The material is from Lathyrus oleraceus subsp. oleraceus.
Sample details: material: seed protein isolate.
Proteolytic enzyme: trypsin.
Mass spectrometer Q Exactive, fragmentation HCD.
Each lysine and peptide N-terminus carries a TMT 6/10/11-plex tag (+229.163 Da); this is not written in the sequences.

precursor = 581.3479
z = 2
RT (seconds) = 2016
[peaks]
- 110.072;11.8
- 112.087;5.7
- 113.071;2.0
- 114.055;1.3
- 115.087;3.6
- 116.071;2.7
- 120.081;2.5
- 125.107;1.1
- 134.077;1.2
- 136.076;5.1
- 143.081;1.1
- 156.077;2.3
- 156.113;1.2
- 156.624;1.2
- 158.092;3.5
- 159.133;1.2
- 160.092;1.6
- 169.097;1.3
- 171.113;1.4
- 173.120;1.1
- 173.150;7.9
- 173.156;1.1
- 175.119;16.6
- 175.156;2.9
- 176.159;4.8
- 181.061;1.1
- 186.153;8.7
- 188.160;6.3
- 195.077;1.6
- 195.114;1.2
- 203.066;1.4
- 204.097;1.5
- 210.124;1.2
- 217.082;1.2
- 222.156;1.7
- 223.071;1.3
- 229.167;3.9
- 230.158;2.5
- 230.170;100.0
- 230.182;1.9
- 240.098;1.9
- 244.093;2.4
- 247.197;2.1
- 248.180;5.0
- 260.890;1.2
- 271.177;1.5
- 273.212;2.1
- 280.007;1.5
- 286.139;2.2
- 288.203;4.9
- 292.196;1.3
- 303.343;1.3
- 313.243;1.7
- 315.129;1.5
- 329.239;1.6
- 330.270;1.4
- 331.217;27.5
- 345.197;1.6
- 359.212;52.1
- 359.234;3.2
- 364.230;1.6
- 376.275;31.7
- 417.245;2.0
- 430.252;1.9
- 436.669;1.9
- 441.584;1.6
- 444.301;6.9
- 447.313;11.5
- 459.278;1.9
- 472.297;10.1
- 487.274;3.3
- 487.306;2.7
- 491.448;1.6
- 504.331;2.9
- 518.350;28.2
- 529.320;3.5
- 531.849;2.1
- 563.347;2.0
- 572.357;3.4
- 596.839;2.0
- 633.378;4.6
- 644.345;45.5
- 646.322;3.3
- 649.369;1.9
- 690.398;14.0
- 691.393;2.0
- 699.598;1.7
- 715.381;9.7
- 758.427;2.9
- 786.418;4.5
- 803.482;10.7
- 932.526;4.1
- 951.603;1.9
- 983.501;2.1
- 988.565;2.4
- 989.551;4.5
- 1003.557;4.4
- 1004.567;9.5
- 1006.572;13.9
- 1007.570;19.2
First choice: EIGDAAK
Estimated probability: 0.40
Other possibilities: EGIDAAK, 0.35; anything else, 0.25
The peaks leave doubt about the order of one residue pair.
Observed mass: 1160.681 Da
Ion assignments (top candidate):
internal AA-CO	115.087
internal AA	143.081
internal IG	171.113
cleaved tag	230.170
internal GDA	244.093
internal IGD	286.139
internal GDAA	315.129
a1	331.217
b1	359.212
y1	376.275
a2	444.301
y2	447.313
b2	472.297
y3	518.350
b3	529.320
y4	633.378
b4	644.345
y5	690.398
b5	715.381
a6	758.427
b6	786.418
y6	803.482